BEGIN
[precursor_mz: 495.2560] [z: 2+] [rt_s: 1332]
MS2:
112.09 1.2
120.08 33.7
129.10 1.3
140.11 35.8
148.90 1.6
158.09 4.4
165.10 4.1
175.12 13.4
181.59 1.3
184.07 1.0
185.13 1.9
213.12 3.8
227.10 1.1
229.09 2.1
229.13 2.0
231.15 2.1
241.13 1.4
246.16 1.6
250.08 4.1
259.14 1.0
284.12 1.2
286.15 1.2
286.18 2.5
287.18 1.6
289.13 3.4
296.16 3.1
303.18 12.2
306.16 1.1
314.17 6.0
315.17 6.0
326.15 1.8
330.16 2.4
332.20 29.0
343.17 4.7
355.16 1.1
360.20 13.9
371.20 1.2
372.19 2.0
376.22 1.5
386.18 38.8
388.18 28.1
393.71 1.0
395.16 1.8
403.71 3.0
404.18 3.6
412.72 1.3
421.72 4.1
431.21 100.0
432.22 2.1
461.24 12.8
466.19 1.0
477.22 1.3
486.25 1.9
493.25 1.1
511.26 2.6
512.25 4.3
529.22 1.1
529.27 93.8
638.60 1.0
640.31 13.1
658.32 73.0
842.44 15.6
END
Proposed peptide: FK(prop)EPEGAR, 90%
Elemental formula: C44H68N12O14
Precursor mass error: -0.4 ppm
Explained intensity: 55%
From protein: Large ribosomal subunit protein uL23 (rpl23p, A0A060HMA4)
Protein positions: 94-101
Precursor neutral mass: 988.497 Da
Order not shown by the fragments: none
Explained peaks:
- 175.12: y1+ +R
- 246.16: y2+ +A
- 303.18: y3+ +G
- 432.22: y4+ +E
- 529.27: y5+ +P
- 658.32: y6+ +E
- 842.44: y7+ +K(prop)
- 421.72: y7++
- 332.20: b2+ +FK(prop)
- 461.24: b3+ +E
- 158.09: y1-NH3+
- 229.13: y2-NH3+
- 286.15: y3-NH3+
- 511.26: y5-H2O+
- 512.25: y5-NH3+
- 640.31: y6-H2O+
- 412.72: y7-H2O++
- 315.17: b2-NH3+
- 486.25: precursor-H2O++
- 227.10: int. EP
- 284.12: int. PEG
- 286.18: int. K(prop)E-CO
- 296.16: int. K(prop)E-H2O
- 314.17: int. K(prop)E
- 355.16: int. PEGA
- 112.09: imm R-NH3
- 120.08: imm F

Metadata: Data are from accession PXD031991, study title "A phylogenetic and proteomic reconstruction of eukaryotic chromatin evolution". Recorded for this sample: organism: Acanthamoeba castellanii; extract: acid-extracted histones. Proteins were digested with trypsin. Instrument and fragmentation method: Orbitrap Fusion Lumos, HCD.